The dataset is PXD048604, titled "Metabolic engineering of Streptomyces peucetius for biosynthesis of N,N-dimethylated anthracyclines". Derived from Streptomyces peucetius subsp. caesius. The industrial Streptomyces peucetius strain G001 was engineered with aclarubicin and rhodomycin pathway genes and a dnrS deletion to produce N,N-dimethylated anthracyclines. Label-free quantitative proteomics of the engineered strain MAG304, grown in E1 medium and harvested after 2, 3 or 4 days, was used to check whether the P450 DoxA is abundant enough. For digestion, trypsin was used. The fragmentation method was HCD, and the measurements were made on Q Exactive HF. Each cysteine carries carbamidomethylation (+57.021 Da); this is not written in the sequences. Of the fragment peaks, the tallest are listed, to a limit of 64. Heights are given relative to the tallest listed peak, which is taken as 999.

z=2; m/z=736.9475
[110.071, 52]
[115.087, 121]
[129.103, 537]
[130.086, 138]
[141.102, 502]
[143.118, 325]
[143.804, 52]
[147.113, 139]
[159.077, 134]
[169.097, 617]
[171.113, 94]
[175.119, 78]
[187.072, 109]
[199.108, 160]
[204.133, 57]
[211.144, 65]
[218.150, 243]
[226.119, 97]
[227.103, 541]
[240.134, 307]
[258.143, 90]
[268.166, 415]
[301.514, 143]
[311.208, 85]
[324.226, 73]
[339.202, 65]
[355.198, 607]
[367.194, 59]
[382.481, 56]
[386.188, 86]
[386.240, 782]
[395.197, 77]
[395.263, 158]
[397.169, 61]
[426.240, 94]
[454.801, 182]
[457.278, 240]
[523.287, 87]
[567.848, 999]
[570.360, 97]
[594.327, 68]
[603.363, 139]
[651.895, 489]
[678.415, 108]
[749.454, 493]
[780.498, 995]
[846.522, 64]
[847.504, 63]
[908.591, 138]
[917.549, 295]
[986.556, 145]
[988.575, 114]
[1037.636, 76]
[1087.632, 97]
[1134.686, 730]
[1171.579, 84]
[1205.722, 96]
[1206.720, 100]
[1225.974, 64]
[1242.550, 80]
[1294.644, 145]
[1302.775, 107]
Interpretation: GLPAPEKPLLAPAAK (confidence 99%)
Elemental formula: C69H117N17O18; Calculated mass: 1471.8762 Da; Explained intensity: 78%; Bond coverage: 11 of 14; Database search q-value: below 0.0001; Order taken from the database: G1-L2, P8-L9, P12-A13
Peak labels: 147.113 [y1], 218.150 [y2], 386.240 [y4], 457.278 [y5], 570.360 [y6], 780.498 [y8], 908.591 [y9], 454.801 [y9 2+], 1037.636 [y10], 1134.686 [y11], 567.848 [y11 2+], 1205.722 [y12], 603.363 [y12 2+], 1302.775 [y13], 651.895 [y13 2+], 171.113 [b2], 268.166 [b3], 339.202 [b4], 129.103 [y1-H2O], 130.086 [y1-NH3], 143.118 [a2], 311.208 [a4], 141.102 [int(PA-CO)], 169.097 [int(PA)], 199.108 [int(PE-CO)], 211.144 [int(LP)], 227.103 [int(PE)], 240.134 [int(APA)], 258.143 [int(EK)], 324.226 [int(PLL)], 355.198 [int(PEK)], 395.263 [int(PLLA)], 523.287 [int(PAPEK)], 678.415 [int(PEKPLL)], 1206.720 [y12 isotope]